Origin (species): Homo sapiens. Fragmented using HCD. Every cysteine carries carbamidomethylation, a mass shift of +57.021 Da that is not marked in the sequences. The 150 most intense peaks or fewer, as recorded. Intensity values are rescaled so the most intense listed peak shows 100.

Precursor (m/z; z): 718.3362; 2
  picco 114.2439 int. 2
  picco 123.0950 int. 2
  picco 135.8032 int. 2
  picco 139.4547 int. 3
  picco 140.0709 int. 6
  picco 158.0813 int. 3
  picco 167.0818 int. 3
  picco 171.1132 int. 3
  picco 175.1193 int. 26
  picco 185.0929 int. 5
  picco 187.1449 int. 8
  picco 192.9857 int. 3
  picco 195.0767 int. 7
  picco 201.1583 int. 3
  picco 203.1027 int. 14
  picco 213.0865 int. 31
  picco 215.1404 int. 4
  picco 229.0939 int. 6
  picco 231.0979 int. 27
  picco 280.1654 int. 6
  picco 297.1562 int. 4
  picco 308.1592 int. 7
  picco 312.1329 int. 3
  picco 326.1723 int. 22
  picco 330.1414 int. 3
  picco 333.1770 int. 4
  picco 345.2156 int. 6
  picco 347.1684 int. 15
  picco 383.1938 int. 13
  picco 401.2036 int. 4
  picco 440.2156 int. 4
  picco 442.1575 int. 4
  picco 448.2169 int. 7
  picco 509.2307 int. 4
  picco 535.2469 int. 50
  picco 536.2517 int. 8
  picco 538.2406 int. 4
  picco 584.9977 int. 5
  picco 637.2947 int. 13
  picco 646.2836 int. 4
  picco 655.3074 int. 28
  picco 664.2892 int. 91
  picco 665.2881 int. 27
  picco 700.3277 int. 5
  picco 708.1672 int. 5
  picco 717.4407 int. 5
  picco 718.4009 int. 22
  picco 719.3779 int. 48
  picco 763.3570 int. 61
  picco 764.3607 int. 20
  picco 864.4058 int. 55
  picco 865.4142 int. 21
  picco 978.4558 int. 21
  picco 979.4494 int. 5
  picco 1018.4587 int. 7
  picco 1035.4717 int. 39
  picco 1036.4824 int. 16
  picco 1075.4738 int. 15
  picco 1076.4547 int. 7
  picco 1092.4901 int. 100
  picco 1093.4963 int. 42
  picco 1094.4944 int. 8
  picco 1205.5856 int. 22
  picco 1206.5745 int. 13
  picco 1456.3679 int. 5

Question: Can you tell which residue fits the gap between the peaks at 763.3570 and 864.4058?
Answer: The observed gap, 101.0488, agrees with the residue mass of threonine (T), 101.0477.

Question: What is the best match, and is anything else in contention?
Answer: ETLGGNTVESTGDR
P(correct): 99%

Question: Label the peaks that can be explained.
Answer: 171.1132 [internal LG], 175.1193 [y1], 187.1449 [internal TL-CO], 203.1027 [a2], 213.0865 [b2-H2O], 215.1404 [internal TL], 229.0939 [internal GGN], 231.0979 [b2], 326.1723 [b3-H2O], 330.1414 [y3-NH3], 347.1684 [y3], 383.1938 [b4-H2O], 401.2036 [b4], 440.2156 [b5-H2O], 448.2169 [y4], 509.2307 [y10-H2O++], 535.2469 [y5], 536.2517 [y5 iso1], 538.2406 [y11-NH3++], 646.2836 [y6-H2O], 655.3074 [b7-H2O], 664.2892 [y6], 665.2881 [y6 iso1], 763.3570 [y7], 764.3607 [y7 iso1], 864.4058 [y8], 865.4142 [y8 iso1], 978.4558 [y9], 1035.4717 [y10], 1036.4824 [y10 iso1], 1075.4738 [y11-NH3], 1092.4901 [y11], 1093.4963 [y11 iso1], 1094.4944 [y11 iso2], 1205.5856 [y12]

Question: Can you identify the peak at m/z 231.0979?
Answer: The signal at m/z 231.0979 corresponds to b2, namely the first 2 residues (ET), charge 1+.

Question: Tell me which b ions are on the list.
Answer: b2 and b4.

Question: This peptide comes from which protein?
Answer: Tumor necrosis factor receptor superfamily member 27 (EDA2R, Q9HAV5), residues 272 to 285.